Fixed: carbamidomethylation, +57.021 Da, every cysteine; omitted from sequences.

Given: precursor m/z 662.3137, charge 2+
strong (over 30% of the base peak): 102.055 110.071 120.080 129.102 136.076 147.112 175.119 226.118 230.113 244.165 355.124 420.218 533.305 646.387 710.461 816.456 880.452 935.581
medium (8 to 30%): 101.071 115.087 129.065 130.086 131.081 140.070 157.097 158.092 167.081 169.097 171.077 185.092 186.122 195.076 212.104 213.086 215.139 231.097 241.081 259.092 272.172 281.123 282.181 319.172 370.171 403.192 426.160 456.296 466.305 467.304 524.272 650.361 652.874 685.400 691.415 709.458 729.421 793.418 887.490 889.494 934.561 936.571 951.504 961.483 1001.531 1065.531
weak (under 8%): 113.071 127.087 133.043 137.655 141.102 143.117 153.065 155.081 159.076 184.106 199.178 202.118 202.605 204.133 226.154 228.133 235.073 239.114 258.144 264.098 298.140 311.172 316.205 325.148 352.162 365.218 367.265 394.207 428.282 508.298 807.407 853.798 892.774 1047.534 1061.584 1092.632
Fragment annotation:
175.119,y1
319.172,y3
420.218,y4
533.305,y5
646.387,y6
793.418,y7
880.452,y8
1065.531,y10
259.092,b2
158.092,y1-NH3
403.192,y4-NH3
729.421,y7-CH4SO
816.456,y8-CH4SO
887.490,y9-CH4SO
1001.531,y10-CH4SO
1047.534,y10-H2O
524.272,y10-H2O++
241.081,b2-H2O
355.124,b3-H2O
426.160,b4-H2O
102.055,a1
231.097,a2
Call: EENASM[Oxidation]IITGSR
Est. probability: 99%
Close rivals: none found
Precursor error: -0.6 ppm; Explained intensity: 34%; Cleavages seen: 8 of 11; Neutral mass: 1322.613 Da; Residues whose order the peaks leave open: N3-A4, G10-S11

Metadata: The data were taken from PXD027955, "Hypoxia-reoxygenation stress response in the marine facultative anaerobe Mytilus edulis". The sample material stems from Mytilus edulis. Digestion: trypsin. Spectra from Q Exactive.